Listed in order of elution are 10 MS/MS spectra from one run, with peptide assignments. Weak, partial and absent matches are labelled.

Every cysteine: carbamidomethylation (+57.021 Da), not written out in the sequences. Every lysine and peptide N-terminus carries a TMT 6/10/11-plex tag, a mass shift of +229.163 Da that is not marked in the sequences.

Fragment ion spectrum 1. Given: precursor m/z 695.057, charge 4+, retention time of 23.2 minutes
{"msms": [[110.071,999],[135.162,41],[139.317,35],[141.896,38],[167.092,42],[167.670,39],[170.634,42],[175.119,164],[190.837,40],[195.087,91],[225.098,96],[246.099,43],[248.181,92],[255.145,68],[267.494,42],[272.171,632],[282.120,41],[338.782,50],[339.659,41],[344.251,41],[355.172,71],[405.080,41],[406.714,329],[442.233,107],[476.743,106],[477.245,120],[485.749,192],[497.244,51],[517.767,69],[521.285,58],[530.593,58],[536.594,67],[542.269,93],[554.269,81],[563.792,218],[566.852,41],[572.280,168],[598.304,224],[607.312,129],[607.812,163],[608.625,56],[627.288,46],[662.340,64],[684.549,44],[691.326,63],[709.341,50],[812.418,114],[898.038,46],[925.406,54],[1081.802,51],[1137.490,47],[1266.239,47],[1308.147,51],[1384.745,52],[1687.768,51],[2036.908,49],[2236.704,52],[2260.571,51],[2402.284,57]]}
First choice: RSHSDASVGSHSSTESEHGSSS(+79.97)PR [favoured, 75%] or RSHSDASVGSHSSTESEHGS(+79.97)SSPR [outside chance, 5%] or RSHSDASVGSHSSTESEHGSS(+79.97)SPR [outside chance, 5%]
Localization is not certain.
Fragment annotation (first sequence): 110.071 -> immonium H, 167.092 -> internal HG-28, 175.119 -> y1, 195.087 -> internal HG, 225.098 -> internal SH, 255.145 -> y2-17, 272.171 -> y2, 282.120 -> internal GSH, 355.172 -> y7-98(2+), 406.714 -> b5(2+), 442.233 -> b6(2+), 476.743 -> b7-18(2+), 477.245 -> b7-18(2+) isotope, 485.749 -> b7(2+), 563.792 -> b9(2+), 572.280 -> y6-98, 598.304 -> b10-18(2+), 607.312 -> b10(2+), 607.812 -> b10(2+) isotope, 709.341 -> y7-98, 812.418 -> b5, 925.406 -> y9-98

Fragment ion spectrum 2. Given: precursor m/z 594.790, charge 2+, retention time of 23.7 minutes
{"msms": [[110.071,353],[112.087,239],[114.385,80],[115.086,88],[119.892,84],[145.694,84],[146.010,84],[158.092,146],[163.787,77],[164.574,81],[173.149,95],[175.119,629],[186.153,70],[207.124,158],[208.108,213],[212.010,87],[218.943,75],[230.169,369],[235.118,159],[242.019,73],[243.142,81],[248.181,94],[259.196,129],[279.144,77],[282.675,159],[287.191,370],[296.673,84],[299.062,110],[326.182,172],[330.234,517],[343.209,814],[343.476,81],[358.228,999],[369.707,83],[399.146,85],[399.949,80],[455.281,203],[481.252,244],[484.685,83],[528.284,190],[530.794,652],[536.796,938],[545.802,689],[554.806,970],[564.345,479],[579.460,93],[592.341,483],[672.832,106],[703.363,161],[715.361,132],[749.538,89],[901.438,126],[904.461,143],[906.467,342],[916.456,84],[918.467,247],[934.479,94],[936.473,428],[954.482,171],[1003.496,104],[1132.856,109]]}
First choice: GAPHSS(+79.97)PAR [probable, 90%] or GAPHS(+79.97)SPAR [outside chance, 10%]
Localization is not certain.
Theoretical neutral mass: 1187.5651 Da; Explained intensity: 46%; Cleavages seen: 6 of 8; Residues the ladder does not order: S5-S6, P7-A8
Fragment annotation (first sequence): 110.071 -> immonium H, 112.087 -> immonium R-17, 158.092 -> y1-17, 175.119 -> y1, 230.169 -> cleaved tag, 259.196 -> a1, 287.191 -> b1, 296.673 -> b4(2+), 326.182 -> y3-17, 330.234 -> a2, 343.209 -> y3, 358.228 -> b2, 455.281 -> b3, 545.802 -> prec-98(2+), 564.345 -> a4, 592.341 -> b4

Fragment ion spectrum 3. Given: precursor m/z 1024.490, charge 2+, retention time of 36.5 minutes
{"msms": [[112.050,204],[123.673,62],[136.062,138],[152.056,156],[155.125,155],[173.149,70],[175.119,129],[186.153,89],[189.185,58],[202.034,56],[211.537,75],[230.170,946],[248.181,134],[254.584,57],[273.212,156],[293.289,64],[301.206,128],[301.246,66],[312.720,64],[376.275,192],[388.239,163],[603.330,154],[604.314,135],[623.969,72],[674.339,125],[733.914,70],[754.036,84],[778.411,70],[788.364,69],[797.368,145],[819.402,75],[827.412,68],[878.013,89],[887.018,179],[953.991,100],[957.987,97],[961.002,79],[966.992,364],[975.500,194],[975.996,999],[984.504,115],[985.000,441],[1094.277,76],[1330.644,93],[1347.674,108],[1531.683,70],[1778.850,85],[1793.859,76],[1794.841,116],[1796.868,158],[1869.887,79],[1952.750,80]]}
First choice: ASTNSET(+79.97)NRGESEK [favoured, 70%] or ASTNS(+79.97)ETNRGESEK [outside chance, 10%] or ASTNSETNRGES(+79.97)EK [outside chance, 5%]
Localization is not certain.
Fragment annotation (first sequence): 230.170 -> cleaved tag, 273.212 -> a1, 301.206 -> b1, 376.275 -> y1, 388.239 -> b2, 603.330 -> b4, 674.339 -> y10-98(2+), 778.411 -> y5, 819.402 -> b6, 975.500 -> prec-98(2+), 1347.674 -> y10-98

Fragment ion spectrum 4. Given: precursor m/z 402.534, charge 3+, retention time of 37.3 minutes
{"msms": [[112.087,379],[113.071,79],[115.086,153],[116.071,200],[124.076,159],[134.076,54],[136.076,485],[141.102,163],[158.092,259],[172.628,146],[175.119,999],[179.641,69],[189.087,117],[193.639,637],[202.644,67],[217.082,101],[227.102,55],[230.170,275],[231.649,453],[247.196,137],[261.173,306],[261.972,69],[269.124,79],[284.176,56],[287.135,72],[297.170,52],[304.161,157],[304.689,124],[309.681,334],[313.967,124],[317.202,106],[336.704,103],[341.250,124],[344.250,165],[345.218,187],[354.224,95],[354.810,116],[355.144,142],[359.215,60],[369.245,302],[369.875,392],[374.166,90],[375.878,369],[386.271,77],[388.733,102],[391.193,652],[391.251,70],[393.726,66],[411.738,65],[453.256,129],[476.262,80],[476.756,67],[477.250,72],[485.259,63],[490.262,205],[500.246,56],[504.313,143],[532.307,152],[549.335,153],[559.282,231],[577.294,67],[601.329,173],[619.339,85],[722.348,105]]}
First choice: RYS(+79.97)VSER [secure, 99%]
Theoretical neutral mass: 1204.5804 Da; Explained intensity: 52%; Cleavages seen: 6 of 6; Residues the ladder does not order: none
Fragment annotation: 112.087 -> immonium R-17, 136.076 -> immonium Y, 158.092 -> y1-17, 175.119 -> y1, 189.087 -> internal SE-28, 193.639 -> b1(2+), 217.082 -> internal SE, 230.170 -> cleaved tag, 287.135 -> y2-17, 304.161 -> y2, 309.681 -> b3-98(2+), 359.215 -> b4-98(2+), 369.875 -> prec-98(3+), 374.166 -> y3-17, 386.271 -> b1, 391.193 -> y3, 490.262 -> y4, 532.307 -> b2-17, 549.335 -> b2, 559.282 -> y5-98, 722.348 -> y6-98

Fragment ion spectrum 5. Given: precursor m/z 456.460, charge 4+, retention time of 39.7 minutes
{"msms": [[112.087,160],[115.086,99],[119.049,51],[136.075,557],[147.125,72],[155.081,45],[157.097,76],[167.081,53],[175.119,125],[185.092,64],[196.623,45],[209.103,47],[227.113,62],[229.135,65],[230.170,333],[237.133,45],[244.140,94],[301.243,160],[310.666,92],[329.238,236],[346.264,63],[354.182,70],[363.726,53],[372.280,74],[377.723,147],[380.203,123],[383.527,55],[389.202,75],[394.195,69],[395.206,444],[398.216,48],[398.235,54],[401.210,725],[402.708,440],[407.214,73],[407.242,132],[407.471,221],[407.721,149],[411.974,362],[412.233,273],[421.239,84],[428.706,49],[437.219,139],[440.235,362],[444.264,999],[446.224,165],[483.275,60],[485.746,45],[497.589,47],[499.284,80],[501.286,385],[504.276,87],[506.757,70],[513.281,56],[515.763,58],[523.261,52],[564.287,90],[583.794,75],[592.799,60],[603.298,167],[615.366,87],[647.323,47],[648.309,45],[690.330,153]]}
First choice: VDGPRS(+79.97)PSYGRS(+79.97)R [probable, 95%]
Theoretical neutral mass: 1821.8127 Da; Explained intensity: 45%; Cleavages seen: 5 of 12; Residues the ladder does not order: P4-R5, S6-S12
Fragment annotation: 112.087 -> immonium R-17, 136.075 -> immonium Y, 175.119 -> y1, 229.135 -> y4-98(2+), 230.170 -> cleaved tag, 244.140 -> y2-98, 301.243 -> a1, 310.666 -> y5-98(2+), 329.238 -> b1, 354.182 -> y6-98(2+), 377.723 -> b5(2+), 402.708 -> y7-98(2+), 412.233 -> b6-98(2+), 444.264 -> b2, 483.275 -> b3-18, 501.286 -> b3, 504.276 -> b8-98(2+)

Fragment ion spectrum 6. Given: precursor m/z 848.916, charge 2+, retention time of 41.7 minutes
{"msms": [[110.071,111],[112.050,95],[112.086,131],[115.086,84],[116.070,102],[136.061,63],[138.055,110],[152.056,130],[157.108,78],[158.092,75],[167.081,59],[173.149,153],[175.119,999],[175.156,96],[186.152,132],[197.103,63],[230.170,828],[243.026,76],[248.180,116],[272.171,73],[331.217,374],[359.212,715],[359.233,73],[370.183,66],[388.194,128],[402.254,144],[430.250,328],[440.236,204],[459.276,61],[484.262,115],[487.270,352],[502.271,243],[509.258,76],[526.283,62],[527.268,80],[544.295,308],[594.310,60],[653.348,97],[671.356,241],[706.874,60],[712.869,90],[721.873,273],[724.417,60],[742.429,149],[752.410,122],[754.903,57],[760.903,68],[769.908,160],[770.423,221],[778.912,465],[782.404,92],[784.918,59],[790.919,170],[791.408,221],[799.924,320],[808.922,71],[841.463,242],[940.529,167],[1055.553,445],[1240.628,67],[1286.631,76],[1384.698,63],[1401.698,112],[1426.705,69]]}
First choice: EAGPSVAVDSS(+79.97)GRR [favoured, 65%] or EAGPSVAVDS(+79.97)SGRR [outside chance, 35%]
Localization is not certain.
Fragment annotation (first sequence): 112.086 -> immonium R-17, 157.108 -> y1-18, 158.092 -> y1-17, 175.119 -> y1, 230.170 -> cleaved tag, 331.217 -> y2, 359.212 -> b1, 402.254 -> a2, 430.250 -> b2, 459.276 -> a3, 487.270 -> b3, 544.295 -> y5-98, 653.348 -> b5-18, 671.356 -> b5, 712.869 -> b13-98(2+), 742.429 -> a6, 752.410 -> b6-18, 770.423 -> b6, 799.924 -> prec-98(2+), 841.463 -> b7, 940.529 -> b8, 1055.553 -> b9, 1240.628 -> y13-98

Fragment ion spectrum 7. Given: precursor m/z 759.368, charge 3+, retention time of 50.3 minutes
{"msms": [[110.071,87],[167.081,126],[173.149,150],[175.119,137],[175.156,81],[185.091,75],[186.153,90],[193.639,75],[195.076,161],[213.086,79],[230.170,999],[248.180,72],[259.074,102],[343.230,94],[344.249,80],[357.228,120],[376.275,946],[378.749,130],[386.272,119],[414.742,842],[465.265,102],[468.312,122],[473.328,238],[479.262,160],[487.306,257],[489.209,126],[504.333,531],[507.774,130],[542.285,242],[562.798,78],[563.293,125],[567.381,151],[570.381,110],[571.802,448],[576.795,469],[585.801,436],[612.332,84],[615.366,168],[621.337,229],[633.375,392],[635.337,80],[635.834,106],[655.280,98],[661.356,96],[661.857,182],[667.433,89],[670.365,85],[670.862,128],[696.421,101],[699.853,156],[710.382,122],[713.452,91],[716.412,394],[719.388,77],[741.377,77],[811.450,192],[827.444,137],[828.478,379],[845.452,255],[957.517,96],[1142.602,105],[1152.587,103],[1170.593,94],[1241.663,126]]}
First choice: RVVEDEGS(+79.97)SVEM(+15.99)EQK [probable, 85%] or RVVEDEGSS(+79.97)VEM(+15.99)EQK [outside chance, 15%]
Localization is not certain.
Theoretical neutral mass: 2275.0809 Da; Explained intensity: 61%; Cleavages seen: 8 of 14; Residues the ladder does not order: V2-E4, S8-M12
Fragment annotation (first sequence): 193.639 -> b1(2+), 230.170 -> cleaved tag, 357.228 -> b4(2+), 376.275 -> y1, 386.272 -> b1, 414.742 -> b5(2+), 468.312 -> b2-17, 479.262 -> b6(2+), 487.306 -> y2-17, 504.333 -> y2, 507.774 -> b7(2+), 542.285 -> b8-98(2+), 567.381 -> b3-17, 585.801 -> b9-98(2+), 615.366 -> y3-18, 633.375 -> y3, 635.337 -> b10-98(2+), 635.834 -> b10-98(2+) isotope, 696.421 -> b4-17, 699.853 -> b11-98(2+), 713.452 -> b4, 716.412 -> y4-64, 811.450 -> b5-17, 828.478 -> b5, 845.452 -> y5-64, 957.517 -> b6, 1170.593 -> b9-98

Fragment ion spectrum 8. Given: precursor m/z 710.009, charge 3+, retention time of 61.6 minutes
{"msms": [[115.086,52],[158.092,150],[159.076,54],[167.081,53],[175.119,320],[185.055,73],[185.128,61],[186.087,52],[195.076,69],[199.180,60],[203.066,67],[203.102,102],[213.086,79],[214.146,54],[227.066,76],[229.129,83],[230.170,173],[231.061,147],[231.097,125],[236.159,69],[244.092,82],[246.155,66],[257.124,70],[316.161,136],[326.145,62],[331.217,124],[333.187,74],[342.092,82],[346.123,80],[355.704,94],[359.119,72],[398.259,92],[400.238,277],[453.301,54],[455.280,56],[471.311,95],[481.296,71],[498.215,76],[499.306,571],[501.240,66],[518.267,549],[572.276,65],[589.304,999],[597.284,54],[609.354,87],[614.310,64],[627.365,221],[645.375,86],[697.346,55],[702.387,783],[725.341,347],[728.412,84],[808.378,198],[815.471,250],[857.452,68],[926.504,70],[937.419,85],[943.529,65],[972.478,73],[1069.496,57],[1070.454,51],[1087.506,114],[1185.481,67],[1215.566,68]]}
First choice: TS(+79.97)VQTEDDQLIAGQSAR [secure, 98%]
Theoretical neutral mass: 2127.0048 Da; Explained intensity: 84%; Cleavages seen: 13 of 16; Residues the ladder does not order: T5-D7, G13-Q14
Fragment annotation: 158.092 -> y1-17, 159.076 -> internal SA, 175.119 -> y1, 185.128 -> internal IA, 186.087 -> internal GQ, 203.066 -> internal DD-28, 203.102 -> internal TE-28, 213.086 -> internal TE-18, 229.129 -> y2-17, 230.170 -> cleaved tag, 231.061 -> internal DD, 231.097 -> internal TE, 244.092 -> internal DQ, 246.155 -> y2, 257.124 -> internal AGQ, 316.161 -> y3-17, 331.217 -> b1, 333.187 -> y3, 346.123 -> internal TED, 359.119 -> internal DDQ, 400.238 -> b2-98, 498.215 -> b2, 499.306 -> b3-98, 501.240 -> y5-17, 518.267 -> y5, 572.276 -> y6-17, 589.304 -> y6, 597.284 -> b3, 627.365 -> b4-98, 697.346 -> a4, 702.387 -> y7, 725.341 -> b4, 728.412 -> b5-98, 808.378 -> b5-18, 815.471 -> y8, 857.452 -> b6-98, 926.504 -> y9-17, 937.419 -> b6-18, 943.529 -> y9, 972.478 -> b7-98, 1070.454 -> b7, 1087.506 -> b8-98, 1185.481 -> b8, 1215.566 -> b9-98

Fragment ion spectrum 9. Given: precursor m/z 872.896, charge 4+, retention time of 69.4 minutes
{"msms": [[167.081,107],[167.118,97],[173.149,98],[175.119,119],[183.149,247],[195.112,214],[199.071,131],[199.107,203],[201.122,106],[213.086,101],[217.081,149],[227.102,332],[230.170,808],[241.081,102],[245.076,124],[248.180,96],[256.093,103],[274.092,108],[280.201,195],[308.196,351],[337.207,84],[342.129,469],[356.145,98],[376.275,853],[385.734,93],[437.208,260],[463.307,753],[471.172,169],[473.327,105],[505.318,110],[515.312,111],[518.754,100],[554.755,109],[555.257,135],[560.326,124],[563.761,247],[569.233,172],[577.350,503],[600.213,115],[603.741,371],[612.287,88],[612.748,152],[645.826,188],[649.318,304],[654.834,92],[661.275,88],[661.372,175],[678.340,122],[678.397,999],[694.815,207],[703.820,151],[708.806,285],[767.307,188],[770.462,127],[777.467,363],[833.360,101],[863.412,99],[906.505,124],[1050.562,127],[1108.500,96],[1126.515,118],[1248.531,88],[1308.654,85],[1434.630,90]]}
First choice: ERECS(+79.97)PS(+79.97)SPLPPLPEDEEGSEVTNSK [favoured, 65%] or ERECS(+79.97)PSS(+79.97)PLPPLPEDEEGSEVTNSK [outside chance, 30%]
Localization is not certain.
Fragment annotation (first sequence): 167.118 -> internal PP-28, 195.112 -> internal PP, 199.071 -> internal SE-18, 199.107 -> internal PE-28, 201.122 -> internal VT, 217.081 -> internal SE, 227.102 -> internal PE, 230.170 -> cleaved tag, 245.076 -> internal ED, 308.196 -> internal PLP, 342.129 -> internal PED, 376.275 -> y1, 437.208 -> b5-98(2+), 463.307 -> y2, 471.172 -> internal PEDE, 515.312 -> b2, 560.326 -> y3-17, 569.233 -> b7-98(2+), 577.350 -> y3, 600.213 -> internal PEDEE, 612.748 -> b8-98(2+), 645.826 -> y10-18(2+), 649.318 -> internal PPLPED, 661.275 -> b9-98(2+), 661.372 -> y4-17, 678.397 -> y4, 703.820 -> y11-17(2+), 777.467 -> y5, 906.505 -> y6, 1050.562 -> y8, 1308.654 -> y10, 1434.630 -> b10-98

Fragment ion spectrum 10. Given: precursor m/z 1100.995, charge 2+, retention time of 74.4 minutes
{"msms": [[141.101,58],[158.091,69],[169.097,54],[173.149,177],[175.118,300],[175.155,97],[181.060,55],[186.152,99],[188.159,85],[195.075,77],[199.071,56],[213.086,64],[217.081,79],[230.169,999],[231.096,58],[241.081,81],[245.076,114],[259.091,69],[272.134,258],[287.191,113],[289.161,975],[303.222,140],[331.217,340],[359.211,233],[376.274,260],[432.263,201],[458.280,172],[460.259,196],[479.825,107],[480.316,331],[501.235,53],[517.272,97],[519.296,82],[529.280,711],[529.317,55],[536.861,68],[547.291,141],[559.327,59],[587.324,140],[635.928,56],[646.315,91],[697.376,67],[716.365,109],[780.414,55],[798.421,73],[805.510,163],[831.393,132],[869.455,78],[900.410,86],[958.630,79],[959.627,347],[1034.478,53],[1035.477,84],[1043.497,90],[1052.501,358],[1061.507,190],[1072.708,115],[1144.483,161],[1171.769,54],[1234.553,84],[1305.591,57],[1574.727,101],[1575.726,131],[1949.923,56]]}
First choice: TES(+79.97)PATAAETASEELDNR [probable, 95%] or TESPAT(+79.97)AAETASEELDNR [outside chance, 5%]
Localization is not certain.
Theoretical neutral mass: 2199.9736 Da; Explained intensity: 49%; Cleavages seen: 10 of 17; Residues the ladder does not order: P4-T6, A8-E9, T10-E13, L15-D16
Fragment annotation (first sequence): 158.091 -> y1-17, 175.118 -> y1, 230.169 -> cleaved tag, 272.134 -> y2-17, 289.161 -> y2, 303.222 -> a1, 331.217 -> b1, 432.263 -> a2, 460.259 -> b2, 517.272 -> y4, 529.280 -> b3-98, 646.315 -> y5, 697.376 -> b5-98, 798.421 -> b6-98, 869.455 -> b7-98, 1034.478 -> y9, 1234.553 -> y11, 1305.591 -> y12, 1574.727 -> y15, 1575.726 -> y15 isotope

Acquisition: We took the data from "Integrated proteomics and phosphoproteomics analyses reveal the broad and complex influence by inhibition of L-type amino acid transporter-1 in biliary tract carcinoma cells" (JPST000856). Species: Homo sapiens. Cells treated with JPH203 for 1 day; proteins digested, TMT-labelled, phosphopeptides enriched by immobilized metal affinity chromatography (IMAC) or whole proteome analysed; fractionated; LC-MS/MS on Q Exactive with MS2-based TMT quantitation. Recorded for this sample: strain: HuCCT1; material: biliary tract cancer cells; extract: IMAC phosphopeptide enrichment. The sample was digested using trypsin. The instrument in this experiment was Q Exactive.